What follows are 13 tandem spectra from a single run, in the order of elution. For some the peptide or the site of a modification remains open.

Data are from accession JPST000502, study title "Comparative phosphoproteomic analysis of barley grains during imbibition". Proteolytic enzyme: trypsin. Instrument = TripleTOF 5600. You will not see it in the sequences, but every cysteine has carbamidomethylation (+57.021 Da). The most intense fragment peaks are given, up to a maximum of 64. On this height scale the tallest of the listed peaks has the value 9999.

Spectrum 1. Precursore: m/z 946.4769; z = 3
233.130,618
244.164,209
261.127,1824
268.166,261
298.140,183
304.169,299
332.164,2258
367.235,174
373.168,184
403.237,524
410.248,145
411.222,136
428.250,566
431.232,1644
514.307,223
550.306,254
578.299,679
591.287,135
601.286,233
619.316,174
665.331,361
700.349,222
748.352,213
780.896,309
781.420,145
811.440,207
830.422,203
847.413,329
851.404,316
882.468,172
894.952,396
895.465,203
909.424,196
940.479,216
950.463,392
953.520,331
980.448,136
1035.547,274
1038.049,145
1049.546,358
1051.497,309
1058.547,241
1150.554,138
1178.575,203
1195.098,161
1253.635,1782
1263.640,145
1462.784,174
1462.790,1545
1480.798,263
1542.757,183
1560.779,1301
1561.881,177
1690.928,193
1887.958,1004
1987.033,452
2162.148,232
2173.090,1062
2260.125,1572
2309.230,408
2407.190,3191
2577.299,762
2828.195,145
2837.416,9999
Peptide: M(ox)LAVFSGEVVEVPAELVAAGSRT(ph)PSPK (65%); M(ox)LAVFSGEVVEVPAELVAAGS(ph)RTPSPK (25%)
The site of the modification is ambiguous.
Neutral mass: 2836.409 Da
Fragment ions (best match): 244.164 is y2, 428.250 is y4, 909.424 is y8, 980.448 is y9, 1051.497 is y10, 1150.554 is y11, 1263.640 is y12, 1560.779 is y15, 780.896 is y15^2, 830.422 is y16^2, 894.952 is y17^2, 1887.958 is y18, 1987.033 is y19, 1058.547 is y20^2, 2173.090 is y21, 2260.125 is y22, 2407.190 is y23, 1253.635 is y24^2, 2577.299 is y25, 261.127 is b2, 332.164 is b3, 431.232 is b4, 578.299 is b5, 665.331 is b6, 851.404 is b8, 950.463 is b9, 1049.546 is b10, 1178.575 is b11, 410.248 is y4-H2O, 411.222 is y4-NH3, 748.352 is y6-NH3, 811.440 is y8-H3PO4, 882.468 is y9-H3PO4, 953.520 is y10-H3PO4, 1462.790 is y15-H3PO4, 1542.757 is y15-H2O, 1561.881 is y16-H3PO4, 1690.928 is y17-H3PO4, 1038.049 is y21-H3PO4^2, 2162.148 is y22-H3PO4, 2309.230 is y23-H3PO4, 1195.098 is y23-H2O^2, 268.166 is b3-CH4SO, 367.235 is b4-CH4SO, 233.130 is a2, 304.169 is a3, 403.237 is a4, 550.306 is a5, 940.479 is precursor-H2O^3, 2837.416 is precursor, 298.140 is int. PAE

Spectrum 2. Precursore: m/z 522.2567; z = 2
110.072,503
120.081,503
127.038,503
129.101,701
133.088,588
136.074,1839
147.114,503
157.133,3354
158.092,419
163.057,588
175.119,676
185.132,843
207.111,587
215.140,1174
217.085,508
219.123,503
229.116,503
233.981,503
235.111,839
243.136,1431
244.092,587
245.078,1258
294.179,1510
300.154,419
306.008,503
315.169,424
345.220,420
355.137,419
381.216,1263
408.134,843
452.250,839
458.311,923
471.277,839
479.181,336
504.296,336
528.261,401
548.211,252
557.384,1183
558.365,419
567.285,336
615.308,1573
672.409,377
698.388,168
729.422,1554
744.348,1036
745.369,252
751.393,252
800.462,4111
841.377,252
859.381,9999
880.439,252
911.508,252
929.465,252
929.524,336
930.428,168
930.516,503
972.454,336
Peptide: ALDEYASFK (99%)
Molecular formula: C48H70N10O16
Mass error: +1.6 ppm
Share of listed intensity explained: 51%
Bond coverage: 8 of 8
Neutral mass: 1042.499 Da
Fragment ions: 147.114 is y1, 294.179 is y2, 381.216 is y3, 452.250 is y4, 615.308 is y5, 744.348 is y6, 859.381 is y7, 972.454 is y8, 185.132 is b2, 300.154 is b3, 129.101 is y1-H2O, 841.377 is y7-H2O, 157.133 is a2, 229.116 is int. LD, 245.078 is int. DE, 120.081 is immonium F, 136.074 is immonium Y

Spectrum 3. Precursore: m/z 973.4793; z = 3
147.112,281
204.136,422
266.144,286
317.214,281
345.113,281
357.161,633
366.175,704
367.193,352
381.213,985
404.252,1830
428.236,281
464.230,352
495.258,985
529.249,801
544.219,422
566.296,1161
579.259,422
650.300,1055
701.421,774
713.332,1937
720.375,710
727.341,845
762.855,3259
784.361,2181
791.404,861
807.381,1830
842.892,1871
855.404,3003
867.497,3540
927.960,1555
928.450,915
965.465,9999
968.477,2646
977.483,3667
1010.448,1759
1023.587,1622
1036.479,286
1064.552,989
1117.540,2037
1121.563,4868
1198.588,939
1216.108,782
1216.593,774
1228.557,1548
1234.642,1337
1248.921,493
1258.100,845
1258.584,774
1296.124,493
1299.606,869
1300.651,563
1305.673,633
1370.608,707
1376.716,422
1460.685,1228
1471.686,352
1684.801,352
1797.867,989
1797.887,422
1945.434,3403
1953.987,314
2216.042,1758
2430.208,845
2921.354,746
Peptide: HVAEEETVDFAAATAAALGVPS(ph)PTVSLGK (98%)
Molecular formula: C125H201N32O46P
Mass error: +1.7 ppm
Share of listed intensity explained: 62%
Bond coverage: 17 of 28
Neutral mass: 2917.416 Da
Fragment ions: 147.112 is y1, 204.136 is y2, 317.214 is y3, 404.252 is y4, 701.421 is y7, 965.465 is y9, 1064.552 is y10, 1121.563 is y11, 1234.642 is y12, 1305.673 is y13, 1376.716 is y14, 1010.448 is b9, 579.259 is b10^2, 1228.557 is b11, 1299.606 is b12, 650.300 is b12^2, 1370.608 is b13, 1471.686 is b14, 807.381 is b16^2, 1684.801 is b17, 842.892 is b17^2, 1797.867 is b18, 927.960 is b19^2, 1953.987 is b20, 977.483 is b20^2, 1258.100 is b25^2, 867.497 is y9-H3PO4, 1023.587 is y11-H3PO4, 727.341 is b14-H2O^2, 762.855 is b15-H2O^2, 968.477 is b20-H2O^2

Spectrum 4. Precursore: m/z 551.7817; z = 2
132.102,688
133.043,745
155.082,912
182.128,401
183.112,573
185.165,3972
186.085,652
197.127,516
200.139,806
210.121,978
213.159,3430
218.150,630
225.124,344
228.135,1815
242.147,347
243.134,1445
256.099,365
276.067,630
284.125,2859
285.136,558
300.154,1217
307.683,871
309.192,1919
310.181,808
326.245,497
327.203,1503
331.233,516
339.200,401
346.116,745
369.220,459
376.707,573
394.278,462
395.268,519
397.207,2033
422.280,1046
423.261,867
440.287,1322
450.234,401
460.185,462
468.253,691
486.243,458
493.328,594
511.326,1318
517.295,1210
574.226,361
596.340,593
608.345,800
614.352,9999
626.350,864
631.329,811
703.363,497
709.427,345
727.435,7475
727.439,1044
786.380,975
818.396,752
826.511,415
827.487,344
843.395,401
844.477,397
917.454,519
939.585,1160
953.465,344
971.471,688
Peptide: QVVIADCGQL (99%)
Molecular formula: C46H79N13O16S
Mass error: +0.0 ppm
Share of listed intensity explained: 31%
Bond coverage: 8 of 9
Neutral mass: 1101.549 Da
Fragment ions: 132.102 is y1, 228.135 is b2, 327.203 is b3, 440.287 is b4, 511.326 is b5, 626.350 is b6, 786.380 is b7, 843.395 is b8, 971.471 is b9, 243.134 is y2-NH3, 300.154 is y3-NH3, 460.185 is y4-NH3, 574.226 is y5-H2O, 210.121 is b2-H2O, 309.192 is b3-H2O, 310.181 is b3-NH3, 422.280 is b4-H2O, 423.261 is b4-NH3, 608.345 is b6-H2O, 953.465 is b9-H2O, 200.139 is a2, 346.116 is int. CGQ, 133.043 is immonium C(cam)

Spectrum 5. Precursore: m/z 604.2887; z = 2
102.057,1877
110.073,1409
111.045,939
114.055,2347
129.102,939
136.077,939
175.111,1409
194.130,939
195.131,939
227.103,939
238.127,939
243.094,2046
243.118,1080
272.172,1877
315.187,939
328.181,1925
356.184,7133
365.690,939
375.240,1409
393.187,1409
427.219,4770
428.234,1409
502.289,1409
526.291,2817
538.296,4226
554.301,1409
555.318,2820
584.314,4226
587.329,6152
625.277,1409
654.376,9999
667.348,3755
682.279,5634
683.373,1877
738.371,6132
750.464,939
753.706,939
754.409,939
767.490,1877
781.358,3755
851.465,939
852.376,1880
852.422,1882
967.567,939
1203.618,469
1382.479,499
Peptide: (ac)-AEIAVGVSS(ph)PR (85%); (ac)-AEIAVGVS(ph)SPR (15%)
The site of the modification is ambiguous.
Molecular formula: C48H83N14O20P
Mass error: -1.4 ppm
Share of listed intensity explained: 39%
Bond coverage: 7 of 10
Neutral mass: 1206.563 Da
Fragment ions (best match): 272.172 is y2, 625.277 is y5, 682.279 is y6, 781.358 is y7, 114.055 is b1, 243.094 is b2, 356.184 is b3, 427.219 is b4, 526.291 is b5, 584.314 is y6-H3PO4, 683.373 is y7-H3PO4, 754.409 is y8-H3PO4, 328.181 is a3

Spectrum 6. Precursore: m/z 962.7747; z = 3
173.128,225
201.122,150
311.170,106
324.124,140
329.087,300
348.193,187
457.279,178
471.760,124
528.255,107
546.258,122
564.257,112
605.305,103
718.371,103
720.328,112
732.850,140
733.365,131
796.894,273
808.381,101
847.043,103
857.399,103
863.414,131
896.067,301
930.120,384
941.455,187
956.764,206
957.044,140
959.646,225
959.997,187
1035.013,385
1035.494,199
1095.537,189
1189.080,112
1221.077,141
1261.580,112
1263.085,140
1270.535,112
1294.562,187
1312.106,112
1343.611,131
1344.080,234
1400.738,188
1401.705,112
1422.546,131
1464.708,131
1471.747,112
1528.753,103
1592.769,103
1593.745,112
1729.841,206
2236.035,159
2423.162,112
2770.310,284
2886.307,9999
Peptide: TVFSESS(ph)PELHGAPM(ox)YDSERIPAAAK (70%); TVFSES(ph)SPELHGAPM(ox)YDSERIPAAAK (10%); TVFS(ph)ESSPELHGAPM(ox)YDSERIPAAAK (10%)
The site of the modification is ambiguous.
Neutral mass: 2885.302 Da
Fragment ions (best match): 457.279 is y5, 1464.708 is y13, 732.850 is y13^2, 1592.769 is y15, 796.894 is y15^2, 1729.841 is y16, 1035.013 is y19^2, 2236.035 is y20, 847.043 is y23^3, 1343.611 is y24^2, 896.067 is y24^3, 201.122 is b2, 348.193 is b3, 564.257 is b5, 1221.077 is y23-H3PO4^2, 546.258 is b5-H2O, 720.328 is b7-H3PO4, 173.128 is a2, 930.120 is precursor-H3PO4^3, 956.764 is precursor-H2O^3, 2886.307 is precursor

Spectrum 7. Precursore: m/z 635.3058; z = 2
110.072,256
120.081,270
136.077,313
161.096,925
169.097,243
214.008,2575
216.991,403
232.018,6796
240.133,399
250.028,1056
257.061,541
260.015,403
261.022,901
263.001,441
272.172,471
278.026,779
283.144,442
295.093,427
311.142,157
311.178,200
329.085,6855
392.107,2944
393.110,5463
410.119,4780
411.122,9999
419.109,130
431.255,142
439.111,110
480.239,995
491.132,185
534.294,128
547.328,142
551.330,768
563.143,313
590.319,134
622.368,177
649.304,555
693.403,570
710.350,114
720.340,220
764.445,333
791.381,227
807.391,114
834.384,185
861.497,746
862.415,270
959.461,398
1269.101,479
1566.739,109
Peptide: YFPAAAPLS(ph)PR (90%)
Molecular formula: C57H85N14O17P
Mass error: +1.2 ppm
Share of listed intensity explained: 13%
Bond coverage: 6 of 10
Neutral mass: 1268.597 Da
Fragment ions: 272.172 is y2, 649.304 is y5, 720.340 is y6, 791.381 is y7, 862.415 is y8, 959.461 is y9, 480.239 is y9^2, 311.142 is b2, 551.330 is y5-H3PO4, 622.368 is y6-H3PO4, 693.403 is y7-H3PO4, 764.445 is y8-H3PO4, 861.497 is y9-H3PO4, 431.255 is y9-H3PO4^2, 283.144 is a2, 120.081 is immonium F, 136.077 is immonium Y

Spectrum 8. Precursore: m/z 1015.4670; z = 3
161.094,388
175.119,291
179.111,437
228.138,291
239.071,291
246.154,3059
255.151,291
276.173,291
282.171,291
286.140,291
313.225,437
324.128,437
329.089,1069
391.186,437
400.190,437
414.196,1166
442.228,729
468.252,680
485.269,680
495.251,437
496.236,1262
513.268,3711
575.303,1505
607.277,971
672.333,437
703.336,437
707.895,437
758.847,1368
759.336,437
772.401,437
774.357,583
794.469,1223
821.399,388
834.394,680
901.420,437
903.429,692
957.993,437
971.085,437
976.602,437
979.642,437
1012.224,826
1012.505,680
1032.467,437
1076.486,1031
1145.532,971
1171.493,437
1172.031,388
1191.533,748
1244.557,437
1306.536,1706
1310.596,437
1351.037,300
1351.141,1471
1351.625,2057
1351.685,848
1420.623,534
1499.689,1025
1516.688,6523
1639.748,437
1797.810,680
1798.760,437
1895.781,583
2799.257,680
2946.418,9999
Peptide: RRPLAAEPEEPVS(ph)EEEIEEAGGEVDAR (90%)
Molecular formula: C123H199N36O52P
Mass error: +0.7 ppm
Share of listed intensity explained: 23%
Bond coverage: 10 of 26
Neutral mass: 3043.379 Da
Fragment ions: 175.119 is y1, 246.154 is y2, 703.336 is y7, 903.429 is y9, 1032.467 is y10, 1145.532 is y11, 1798.760 is y16, 1895.781 is y17, 794.469 is b7, 575.303 is b10^2, 821.399 is b14^2, 2799.257 is b25, 286.140 is y5-H2O^2, 1797.810 is y17-H3PO4, 772.401 is b14-H3PO4^2, 957.993 is b17-H3PO4^2, 1191.533 is b21-NH3^2, 1351.141 is b25-H3PO4^2

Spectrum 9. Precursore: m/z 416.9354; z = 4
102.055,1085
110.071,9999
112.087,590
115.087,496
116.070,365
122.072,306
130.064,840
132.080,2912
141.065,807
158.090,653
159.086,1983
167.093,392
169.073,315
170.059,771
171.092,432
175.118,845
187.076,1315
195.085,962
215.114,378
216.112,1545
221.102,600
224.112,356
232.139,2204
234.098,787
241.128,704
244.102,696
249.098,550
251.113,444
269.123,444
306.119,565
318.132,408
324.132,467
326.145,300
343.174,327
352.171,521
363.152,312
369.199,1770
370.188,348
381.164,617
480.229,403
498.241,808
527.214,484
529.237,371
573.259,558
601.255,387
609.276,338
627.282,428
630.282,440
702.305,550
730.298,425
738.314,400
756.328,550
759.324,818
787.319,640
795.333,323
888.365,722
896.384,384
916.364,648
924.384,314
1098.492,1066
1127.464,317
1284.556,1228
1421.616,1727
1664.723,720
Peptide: GWHGEGEREEEHGR (99%)
Molecular formula: C68H97N25O25
Mass error: +2.2 ppm
Share of listed intensity explained: 58%
Bond coverage: 9 of 13
Neutral mass: 1663.712 Da
Fragment ions: 175.118 is y1, 232.139 is y2, 369.199 is y3, 498.241 is y4, 627.282 is y5, 756.328 is y6, 1098.492 is y9, 1284.556 is y11, 1421.616 is y12, 381.164 is b3, 158.090 is y1-NH3, 215.114 is y2-NH3, 352.171 is y3-NH3, 480.229 is y4-H2O, 609.276 is y5-H2O, 738.314 is y6-H2O, 702.305 is y12-H2O^2, 363.152 is b3-H2O, 216.112 is a2, 1664.723 is precursor, 167.093 is int. HG-CO, 195.085 is int. HG, 306.119 is int. HGE-H2O, 324.132 is int. HGE, 343.174 is int. GER, 102.055 is immonium E, 110.071 is immonium H, 112.087 is immonium R-NH3

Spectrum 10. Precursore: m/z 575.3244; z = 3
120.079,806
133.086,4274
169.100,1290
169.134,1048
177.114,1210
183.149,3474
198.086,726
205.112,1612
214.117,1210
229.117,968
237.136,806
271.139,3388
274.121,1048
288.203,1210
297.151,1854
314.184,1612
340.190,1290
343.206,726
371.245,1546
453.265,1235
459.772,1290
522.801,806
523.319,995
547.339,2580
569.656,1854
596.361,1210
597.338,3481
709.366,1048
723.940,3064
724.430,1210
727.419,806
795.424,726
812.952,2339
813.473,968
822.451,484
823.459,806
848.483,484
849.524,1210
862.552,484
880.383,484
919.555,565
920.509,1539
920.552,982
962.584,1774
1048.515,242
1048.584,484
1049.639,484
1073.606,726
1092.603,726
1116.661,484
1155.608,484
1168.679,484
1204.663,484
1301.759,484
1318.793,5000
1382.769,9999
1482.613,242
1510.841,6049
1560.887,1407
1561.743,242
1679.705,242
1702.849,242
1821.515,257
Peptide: VNGAPIELIRPEM(ox)LR (80%); another sequence or form (20%)
Neutral mass: 1722.951 Da
Fragment ions: 288.203 is y2, 1382.769 is y11, 727.419 is y12^2, 1510.841 is y13, 812.952 is y14^2, 214.117 is b2, 271.139 is b3, 597.338 is y5-CH4SO, 1155.608 is y9-NH3, 1560.887 is y14-CH4SO, 523.319 is b10-H2O^2, 569.656 is precursor-NH3^3

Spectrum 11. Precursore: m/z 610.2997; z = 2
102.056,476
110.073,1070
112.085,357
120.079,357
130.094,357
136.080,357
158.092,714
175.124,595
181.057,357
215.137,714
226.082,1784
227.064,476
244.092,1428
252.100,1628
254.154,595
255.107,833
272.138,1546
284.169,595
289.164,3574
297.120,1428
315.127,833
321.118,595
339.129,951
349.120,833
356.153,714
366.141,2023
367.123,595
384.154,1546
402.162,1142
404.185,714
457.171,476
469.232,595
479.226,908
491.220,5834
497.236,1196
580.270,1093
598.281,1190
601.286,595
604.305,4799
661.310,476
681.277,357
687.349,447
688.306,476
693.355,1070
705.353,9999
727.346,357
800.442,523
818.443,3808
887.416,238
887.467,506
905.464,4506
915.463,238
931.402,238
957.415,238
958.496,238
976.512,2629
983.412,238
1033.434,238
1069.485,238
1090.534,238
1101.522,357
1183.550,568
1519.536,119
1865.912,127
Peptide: ENASLTISDNR (99%)
Molecular formula: C48H82N16O21
Mass error: +0.7 ppm
Share of listed intensity explained: 71%
Bond coverage: 9 of 10
Neutral mass: 1218.585 Da
Fragment ions: 289.164 is y2, 404.185 is y3, 491.220 is y4, 604.305 is y5, 705.353 is y6, 818.443 is y7, 905.464 is y8, 976.512 is y9, 1090.534 is y10, 244.092 is b2, 315.127 is b3, 402.162 is b4, 158.092 is y1-NH3, 272.138 is y2-NH3, 687.349 is y6-H2O, 800.442 is y7-H2O, 887.467 is y8-H2O, 958.496 is y9-H2O, 226.082 is b2-H2O, 227.064 is b2-NH3, 297.120 is b3-H2O, 384.154 is b4-H2O, 497.236 is b5-H2O, 598.281 is b6-H2O, 102.056 is a1, 601.286 is precursor-H2O^2, 215.137 is int. LT

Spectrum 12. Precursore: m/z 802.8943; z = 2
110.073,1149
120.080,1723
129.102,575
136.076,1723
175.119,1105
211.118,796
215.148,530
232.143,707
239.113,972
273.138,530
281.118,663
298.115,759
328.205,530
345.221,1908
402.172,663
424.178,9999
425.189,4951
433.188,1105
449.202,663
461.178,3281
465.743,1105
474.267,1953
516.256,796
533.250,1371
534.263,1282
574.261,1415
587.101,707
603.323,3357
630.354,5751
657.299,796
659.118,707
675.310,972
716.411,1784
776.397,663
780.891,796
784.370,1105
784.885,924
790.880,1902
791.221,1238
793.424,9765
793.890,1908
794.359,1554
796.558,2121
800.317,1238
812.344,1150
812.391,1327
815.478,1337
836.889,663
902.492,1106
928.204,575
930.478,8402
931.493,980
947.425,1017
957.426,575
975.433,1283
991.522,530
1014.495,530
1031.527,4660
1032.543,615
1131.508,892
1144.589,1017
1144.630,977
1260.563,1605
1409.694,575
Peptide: (pyro)-QWYLTHYGVEIGR (99%)
Molecular formula: C76H105N19O20
Mass error: -2.7 ppm
Share of listed intensity explained: 54%
Bond coverage: 10 of 12
Neutral mass: 1603.774 Da
Fragment ions: 175.119 is y1, 232.143 is y2, 345.221 is y3, 474.267 is y4, 630.354 is y6, 793.424 is y7, 930.478 is y8, 465.743 is y8^2, 1031.527 is y9, 1144.630 is y10, 298.115 is b2, 461.178 is b3, 574.261 is b4, 675.310 is b5, 975.433 is b7, 1131.508 is b9, 1260.563 is b10, 776.397 is y7-NH3, 1014.495 is y9-NH3, 657.299 is b5-H2O, 794.359 is b6-H2O, 957.426 is b7-H2O, 433.188 is a3, 793.890 is precursor-H2O^2, 211.118 is int. TH-CO, 239.113 is int. TH, 449.202 is int. YGVE, 110.073 is immonium H, 136.076 is immonium Y

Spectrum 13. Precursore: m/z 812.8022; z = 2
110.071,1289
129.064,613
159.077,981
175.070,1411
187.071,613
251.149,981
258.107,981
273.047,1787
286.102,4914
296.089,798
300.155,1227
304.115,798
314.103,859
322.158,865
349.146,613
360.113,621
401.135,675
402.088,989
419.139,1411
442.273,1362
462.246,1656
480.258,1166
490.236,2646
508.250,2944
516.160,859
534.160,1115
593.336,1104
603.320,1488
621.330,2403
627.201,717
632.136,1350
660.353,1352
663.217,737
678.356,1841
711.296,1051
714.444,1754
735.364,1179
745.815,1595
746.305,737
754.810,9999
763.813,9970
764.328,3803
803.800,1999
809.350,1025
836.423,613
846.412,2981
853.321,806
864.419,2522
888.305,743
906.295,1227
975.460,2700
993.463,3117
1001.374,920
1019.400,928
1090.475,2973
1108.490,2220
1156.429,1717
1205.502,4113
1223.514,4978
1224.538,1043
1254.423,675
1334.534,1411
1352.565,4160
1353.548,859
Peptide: EGLAHLGGEEDDES(ph)S (95%)
Molecular formula: C61H94N17O33P
Mass error: -2.4 ppm
Share of listed intensity explained: 65%
Bond coverage: 11 of 14
Neutral mass: 1623.590 Da
Fragment ions: 273.047 is y2, 402.088 is y3, 632.136 is y5, 1254.423 is y11, 187.071 is b2, 300.155 is b3, 508.250 is b5, 621.330 is b6, 678.356 is b7, 864.419 is b9, 993.463 is b10, 1108.490 is b11, 1223.514 is b12, 1352.565 is b13, 175.070 is y2-H3PO4, 304.115 is y3-H3PO4, 419.139 is y4-H3PO4, 534.160 is y5-H3PO4, 906.295 is y9-H3PO4, 1156.429 is y11-H3PO4, 490.236 is b5-H2O, 603.320 is b6-H2O, 660.353 is b7-H2O, 846.412 is b9-H2O, 975.460 is b10-H2O, 1090.475 is b11-H2O, 1205.502 is b12-H2O, 1334.534 is b13-H2O, 711.296 is b14-H3PO4^2, 159.077 is a2, 480.258 is a5, 593.336 is a6, 836.423 is a9, 763.813 is precursor-H3PO4^2, 803.800 is precursor-H2O^2, 251.149 is int. HL, 110.071 is immonium H